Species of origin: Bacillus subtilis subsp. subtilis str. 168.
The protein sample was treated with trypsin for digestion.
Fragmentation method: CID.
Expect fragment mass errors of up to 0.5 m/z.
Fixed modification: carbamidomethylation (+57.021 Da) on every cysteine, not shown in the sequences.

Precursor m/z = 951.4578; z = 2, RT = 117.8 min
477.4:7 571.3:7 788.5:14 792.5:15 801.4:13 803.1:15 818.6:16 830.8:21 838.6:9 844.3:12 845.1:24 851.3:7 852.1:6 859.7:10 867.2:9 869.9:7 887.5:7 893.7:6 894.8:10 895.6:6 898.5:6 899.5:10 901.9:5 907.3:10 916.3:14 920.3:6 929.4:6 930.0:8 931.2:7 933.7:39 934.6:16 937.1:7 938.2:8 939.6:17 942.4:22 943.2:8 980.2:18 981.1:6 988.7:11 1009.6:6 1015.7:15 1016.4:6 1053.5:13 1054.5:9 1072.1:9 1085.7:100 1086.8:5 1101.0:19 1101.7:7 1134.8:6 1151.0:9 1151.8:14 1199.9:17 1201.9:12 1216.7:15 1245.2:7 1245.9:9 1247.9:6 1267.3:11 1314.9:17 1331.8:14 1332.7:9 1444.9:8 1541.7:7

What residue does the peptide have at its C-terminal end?
It is lysine (K).

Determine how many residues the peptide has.
The peptide is 17 residues long.

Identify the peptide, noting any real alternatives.
ALICIDYTNDFVASDGK
Match confidence: high

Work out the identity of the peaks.
  942.4 p-H2O++
  803.1 y14++
  1216.7 y11
  1331.8 y12
  916.3 y16++
  1053.5 y10
  859.7 y15++
  838.6 y8
  1054.5 y10 iso1
  1332.7 y12 iso1
  1444.9 y13
  571.3 b5
  477.4 y5

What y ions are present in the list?
y5, y8, y10, y11, y12, y13, y14, y15 and y16.